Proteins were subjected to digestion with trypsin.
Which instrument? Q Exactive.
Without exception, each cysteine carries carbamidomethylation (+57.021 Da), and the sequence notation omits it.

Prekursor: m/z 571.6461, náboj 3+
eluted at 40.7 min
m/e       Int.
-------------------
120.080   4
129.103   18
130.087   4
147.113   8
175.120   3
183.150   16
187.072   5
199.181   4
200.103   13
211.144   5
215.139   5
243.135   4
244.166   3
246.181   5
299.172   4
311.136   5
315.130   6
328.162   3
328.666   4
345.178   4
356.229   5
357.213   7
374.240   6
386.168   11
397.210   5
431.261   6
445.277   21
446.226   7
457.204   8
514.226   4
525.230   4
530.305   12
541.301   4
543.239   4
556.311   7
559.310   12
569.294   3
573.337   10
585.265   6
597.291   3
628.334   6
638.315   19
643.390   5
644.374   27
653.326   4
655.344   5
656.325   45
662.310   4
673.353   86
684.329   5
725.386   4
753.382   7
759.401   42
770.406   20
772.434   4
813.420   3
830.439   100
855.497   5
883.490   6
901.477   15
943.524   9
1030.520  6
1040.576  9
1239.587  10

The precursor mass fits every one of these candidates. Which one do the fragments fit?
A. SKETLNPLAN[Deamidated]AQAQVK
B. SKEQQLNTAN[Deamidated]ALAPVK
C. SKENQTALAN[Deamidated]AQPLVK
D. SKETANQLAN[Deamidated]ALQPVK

It's A: SKETLNPLAN[Deamidated]AQAQVK.

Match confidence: confident
Fragment annotation: 129.103 = y1-H2O+; 130.087 = y1-NH3+; 147.113 = y1+; 183.150 = int. PL-CO; 187.072 = int. AN[Deamidated]; 200.103 = int. AQ; 211.144 = int. PL; 215.139 = int. TL; 246.181 = y2+; 299.172 = int. AQV; 315.130 = int. N[Deamidated]AQ; 328.162 = int. QAQ; 328.666 = b6-NH3++; 345.178 = b3+; 356.229 = y3-H2O+; 357.213 = y3-NH3+; 374.240 = y3+; 386.168 = int. AN[Deamidated]AQ; 397.210 = int. PLAN[Deamidated]; 445.277 = y4+; 446.226 = b4+; 541.301 = b5-H2O+; 556.311 = y5-NH3+; 559.310 = b5+; 569.294 = y11-NH3++; 573.337 = y5+; 644.374 = y6+; 655.344 = b6-H2O+; 656.325 = b6-NH3+; 673.353 = b6+; 753.382 = b7-NH3+; 759.401 = y7+; 770.406 = b7+; 813.420 = y8-NH3+; 830.439 = y8+; 855.497 = a8+; 883.490 = b8+; 943.524 = y9+; 1040.576 = y10+